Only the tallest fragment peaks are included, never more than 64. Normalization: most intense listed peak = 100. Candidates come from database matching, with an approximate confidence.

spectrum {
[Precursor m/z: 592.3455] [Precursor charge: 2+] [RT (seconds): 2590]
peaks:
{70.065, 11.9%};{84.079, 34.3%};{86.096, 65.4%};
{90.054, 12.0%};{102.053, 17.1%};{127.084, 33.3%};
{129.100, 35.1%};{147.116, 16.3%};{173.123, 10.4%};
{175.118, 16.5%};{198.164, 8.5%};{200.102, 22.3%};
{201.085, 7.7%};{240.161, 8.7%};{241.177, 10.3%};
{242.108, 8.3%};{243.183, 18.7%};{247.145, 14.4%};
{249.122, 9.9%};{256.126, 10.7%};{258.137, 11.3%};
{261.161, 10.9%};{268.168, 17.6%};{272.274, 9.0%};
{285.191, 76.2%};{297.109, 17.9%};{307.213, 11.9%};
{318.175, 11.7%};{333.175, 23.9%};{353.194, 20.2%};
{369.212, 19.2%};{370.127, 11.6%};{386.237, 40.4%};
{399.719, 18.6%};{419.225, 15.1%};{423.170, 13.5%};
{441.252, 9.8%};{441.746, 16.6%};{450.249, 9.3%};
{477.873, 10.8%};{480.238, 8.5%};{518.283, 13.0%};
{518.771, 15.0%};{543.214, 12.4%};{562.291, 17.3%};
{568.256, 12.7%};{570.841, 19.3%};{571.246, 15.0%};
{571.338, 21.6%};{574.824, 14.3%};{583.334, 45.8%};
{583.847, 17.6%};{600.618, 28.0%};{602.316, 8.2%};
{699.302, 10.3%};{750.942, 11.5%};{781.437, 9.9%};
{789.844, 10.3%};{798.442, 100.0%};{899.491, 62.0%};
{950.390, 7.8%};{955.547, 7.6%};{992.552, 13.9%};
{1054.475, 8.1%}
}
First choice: LK[+43.0058]TPVENALR
Assignment confidence: very low
Not ruled out: none in contention
Neutral mass: 1182.676 Da
Interpreted peaks:
70.065,P immonium
86.096,L/I immonium
175.118,y_1+
285.191,b_2+
369.212,b_3-NH3+
386.237,b_3+
450.249,y_8++
583.334,parent-H2O++
602.316,y_5+
798.442,y_7+
899.491,y_8+

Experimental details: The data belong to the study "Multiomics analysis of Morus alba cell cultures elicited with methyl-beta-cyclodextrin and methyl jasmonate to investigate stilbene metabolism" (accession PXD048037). The sample under study is from Morus alba. Experimental condition: material: suspension culture cells; extract: total protein, phenol extraction, tryptic digest. Digestion enzyme: trypsin. MS instrument: 6550 iFunnel Q-TOF LC/MS | fragmentation: CID.